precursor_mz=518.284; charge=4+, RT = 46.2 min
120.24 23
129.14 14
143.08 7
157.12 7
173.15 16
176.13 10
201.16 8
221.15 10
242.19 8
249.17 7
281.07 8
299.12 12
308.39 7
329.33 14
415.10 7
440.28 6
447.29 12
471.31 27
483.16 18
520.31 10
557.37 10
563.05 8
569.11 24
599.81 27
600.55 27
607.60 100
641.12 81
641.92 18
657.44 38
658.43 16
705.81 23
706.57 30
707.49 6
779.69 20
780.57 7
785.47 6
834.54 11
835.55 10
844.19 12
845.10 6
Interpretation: AAIQEFPVDKWKPITGNR 99%
Modified residues: none; Calculated monoisotopic mass: 2069.1058 Da; Intensity explained: 41%; Backbone bonds with an ion: 7 of 17; Protein's organism: Mus musculus; Measured neutral mass: 2069.107 Da; Residues the ladder does not order: I3-Q4, P7-V8, D9-W11, K12-I14, T15-R18
Identified fragments:
120.24,imm. F
143.08,b2
157.12,y1-H2O
447.29,y4
471.31,y12^3
520.31,y13^3
563.05,y14^3
607.60,y10^2
657.44,y6 or y11^2
705.81,y12^2
779.69,y13^2
785.47,y7
844.19,y14^2

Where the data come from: Organism of origin: Mus musculus. Peptides were produced with trypsin as the protease. Fragmentation was carried out by HCD, with Orbitrap Fusion as the instrument. MS2 resolution: low (0.5 m/z tolerance).